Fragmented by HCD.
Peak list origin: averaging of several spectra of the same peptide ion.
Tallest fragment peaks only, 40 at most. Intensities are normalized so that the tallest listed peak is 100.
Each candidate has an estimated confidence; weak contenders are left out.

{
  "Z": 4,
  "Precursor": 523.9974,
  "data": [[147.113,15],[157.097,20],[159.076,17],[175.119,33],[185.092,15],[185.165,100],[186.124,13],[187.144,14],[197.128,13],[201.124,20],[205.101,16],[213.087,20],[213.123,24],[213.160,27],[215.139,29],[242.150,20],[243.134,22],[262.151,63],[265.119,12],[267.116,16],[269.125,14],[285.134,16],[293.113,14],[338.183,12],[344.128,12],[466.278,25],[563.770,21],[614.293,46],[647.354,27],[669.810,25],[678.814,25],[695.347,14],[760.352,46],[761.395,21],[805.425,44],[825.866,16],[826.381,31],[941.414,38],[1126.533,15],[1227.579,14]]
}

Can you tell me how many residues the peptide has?
The peptide has 17 residues.

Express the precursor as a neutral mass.
The value is 2091.960 Da, the product of (m/z − 1.00728) and 4.

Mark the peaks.
- 159.076: TG internal
- 175.119: y1
- 185.165: a2
- 186.124: GK internal
- 213.160: b2
- 215.139: IE-CO internal
- 243.134: IE internal
- 265.119: YE-CO internal
- 293.113: YE internal
- 338.183: y2
- 466.278: y3
- 563.770: y9(2+)
- 614.293: y10(2+)
- 669.810: y11-H2O(2+)
- 678.814: y11(2+)
- 695.347: y5
- 760.352: y12(2+)
- 825.866: y13(2+)
- 826.381: y6
- 941.414: y7
- 1126.533: y9
- 1227.579: y10

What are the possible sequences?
{"VIETMYETGKDMNDKYR": "high"}

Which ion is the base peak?
m/z 185.165 is identified as a2, representing the first 2 residues (VI), charge 1+, minus CO.